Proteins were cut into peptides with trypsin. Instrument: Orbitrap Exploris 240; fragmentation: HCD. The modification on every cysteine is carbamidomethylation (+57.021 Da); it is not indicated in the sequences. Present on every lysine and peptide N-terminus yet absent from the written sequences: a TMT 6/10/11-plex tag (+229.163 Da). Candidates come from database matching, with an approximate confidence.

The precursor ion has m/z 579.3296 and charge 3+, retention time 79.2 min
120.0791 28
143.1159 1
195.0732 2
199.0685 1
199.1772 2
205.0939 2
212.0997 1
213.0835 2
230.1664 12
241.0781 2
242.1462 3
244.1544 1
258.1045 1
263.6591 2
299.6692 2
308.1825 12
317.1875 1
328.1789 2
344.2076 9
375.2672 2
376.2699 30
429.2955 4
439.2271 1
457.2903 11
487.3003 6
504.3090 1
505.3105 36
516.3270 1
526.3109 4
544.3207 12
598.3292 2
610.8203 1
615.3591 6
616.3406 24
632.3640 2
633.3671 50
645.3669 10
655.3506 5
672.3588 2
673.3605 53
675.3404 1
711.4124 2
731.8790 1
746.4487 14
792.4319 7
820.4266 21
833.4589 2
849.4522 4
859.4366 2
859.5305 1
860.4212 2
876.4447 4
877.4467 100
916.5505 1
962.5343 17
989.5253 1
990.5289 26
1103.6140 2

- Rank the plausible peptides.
  NLSEFGLIQEK
Reliability: 0.99

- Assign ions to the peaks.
  120.0791 immonium F
205.0939 int FG
230.1664 cleaved tag
242.1462 int IQ
244.1544 y2-H2O²⁺
258.1045 int QE
308.1825 y3-H2O²⁺
317.1875 y3²⁺
344.2076 b1
376.2699 y1
429.2955 a2
457.2903 b2
487.3003 y2-H2O
505.3105 y2
516.3270 a3
526.3109 b3-H2O
544.3207 b3
615.3591 y3-H2O
616.3406 y3-NH3
633.3671 y3
645.3669 a4
655.3506 b4-H2O
673.3605 b4
746.4487 y4
792.4319 a5
820.4266 b5
849.4522 a6
859.4366 b6-H2O
859.5305 y5
860.4212 b6-NH3
877.4467 b6
916.5505 y6
962.5343 a7
990.5289 b7
1103.6140 b8

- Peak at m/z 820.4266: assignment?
  The signal at m/z 820.4266 corresponds to b5, namely the first 5 residues (NLSEF), charge 1+.

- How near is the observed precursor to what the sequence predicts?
  Expected m/z 579.3380; deviation -14.5 ppm.